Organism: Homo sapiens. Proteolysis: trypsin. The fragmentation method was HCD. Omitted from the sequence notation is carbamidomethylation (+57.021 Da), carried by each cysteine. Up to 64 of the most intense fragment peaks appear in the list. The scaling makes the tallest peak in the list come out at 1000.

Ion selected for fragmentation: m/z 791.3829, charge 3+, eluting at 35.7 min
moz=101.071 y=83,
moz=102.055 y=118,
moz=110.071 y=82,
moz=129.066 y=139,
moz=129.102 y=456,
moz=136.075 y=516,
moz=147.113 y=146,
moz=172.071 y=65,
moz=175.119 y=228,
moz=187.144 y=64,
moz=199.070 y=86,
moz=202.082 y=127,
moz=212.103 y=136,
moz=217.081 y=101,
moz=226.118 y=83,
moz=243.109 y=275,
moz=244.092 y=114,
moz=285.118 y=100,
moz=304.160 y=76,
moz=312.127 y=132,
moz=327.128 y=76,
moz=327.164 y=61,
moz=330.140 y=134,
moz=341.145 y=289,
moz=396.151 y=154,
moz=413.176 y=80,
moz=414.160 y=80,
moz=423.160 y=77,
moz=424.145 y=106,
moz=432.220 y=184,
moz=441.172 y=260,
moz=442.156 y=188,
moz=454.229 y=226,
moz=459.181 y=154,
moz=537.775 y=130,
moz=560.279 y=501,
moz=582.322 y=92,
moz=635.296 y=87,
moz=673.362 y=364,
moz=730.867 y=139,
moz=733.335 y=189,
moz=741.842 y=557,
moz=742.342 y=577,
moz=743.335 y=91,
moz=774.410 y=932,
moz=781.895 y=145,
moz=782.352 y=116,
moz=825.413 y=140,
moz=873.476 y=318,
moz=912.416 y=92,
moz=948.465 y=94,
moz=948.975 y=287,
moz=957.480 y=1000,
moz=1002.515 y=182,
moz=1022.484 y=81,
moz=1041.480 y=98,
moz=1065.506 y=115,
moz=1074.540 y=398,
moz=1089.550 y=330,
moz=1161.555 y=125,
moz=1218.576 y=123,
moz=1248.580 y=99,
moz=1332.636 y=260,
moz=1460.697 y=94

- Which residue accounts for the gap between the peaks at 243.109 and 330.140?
  The gap amounts to 87.031; the matching residue is serine (S) at residue mass 87.032.

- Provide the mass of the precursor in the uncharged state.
  It comes to 2371.127 Da, via (m/z − 1.00728) × 3.

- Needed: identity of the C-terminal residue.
  Arginine, R.

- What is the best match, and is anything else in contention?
  AGNSEPNELKNESEVTIQQER
How sure: 0.99

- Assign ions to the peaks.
  101.071 = a2, 102.055 = E immonium, 129.066 = b2, 172.071 = internal GN, 175.119 = y1, 199.070 = internal SE-H2O, 202.082 = internal NS, 212.103 = internal PN, 217.081 = internal SE, 243.109 = b3, 244.092 = internal NE, 304.160 = y2, 312.127 = b4-H2O, 330.140 = b4, 341.145 = internal EPN, 432.220 = y3, 441.172 = b5-H2O, 442.156 = b5-NH3, 454.229 = internal PNEL, 459.181 = b5, 560.279 = y4, 582.322 = internal PNELK, 673.362 = y5, 730.867 = y12 2+, 774.410 = y6, 873.476 = y7, 948.465 = y16-H2O 2+, 948.975 = y16-NH3 2+, 957.480 = y16 2+, 1002.515 = y8, 1022.484 = b10-H2O, 1065.506 = y18 2+, 1089.550 = y9, 1332.636 = y11

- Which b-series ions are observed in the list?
  b2, b3, b4 and b5.

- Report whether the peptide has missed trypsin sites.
  The number of missed sites is 1: after K10.